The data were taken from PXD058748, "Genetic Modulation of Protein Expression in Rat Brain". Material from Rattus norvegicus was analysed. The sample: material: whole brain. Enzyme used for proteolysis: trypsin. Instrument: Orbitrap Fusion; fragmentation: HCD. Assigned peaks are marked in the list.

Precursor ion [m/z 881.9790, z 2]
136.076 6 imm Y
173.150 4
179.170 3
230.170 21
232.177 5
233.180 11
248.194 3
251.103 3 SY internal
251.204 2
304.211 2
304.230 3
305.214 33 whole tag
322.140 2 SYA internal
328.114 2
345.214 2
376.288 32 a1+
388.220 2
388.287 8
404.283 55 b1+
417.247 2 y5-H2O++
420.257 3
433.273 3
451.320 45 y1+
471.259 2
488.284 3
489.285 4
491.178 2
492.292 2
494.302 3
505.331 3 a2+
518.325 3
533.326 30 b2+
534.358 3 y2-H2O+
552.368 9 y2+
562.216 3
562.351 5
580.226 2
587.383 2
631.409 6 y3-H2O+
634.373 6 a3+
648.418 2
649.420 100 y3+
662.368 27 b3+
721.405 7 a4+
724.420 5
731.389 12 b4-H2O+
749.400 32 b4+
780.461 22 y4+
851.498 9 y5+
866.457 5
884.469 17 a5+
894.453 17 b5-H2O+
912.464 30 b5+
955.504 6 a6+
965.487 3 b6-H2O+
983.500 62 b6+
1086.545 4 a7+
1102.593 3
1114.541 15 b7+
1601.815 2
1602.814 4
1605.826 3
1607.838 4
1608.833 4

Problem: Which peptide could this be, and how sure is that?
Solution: [TMTpro]-VEESYAMPTK[TMTpro] [99%]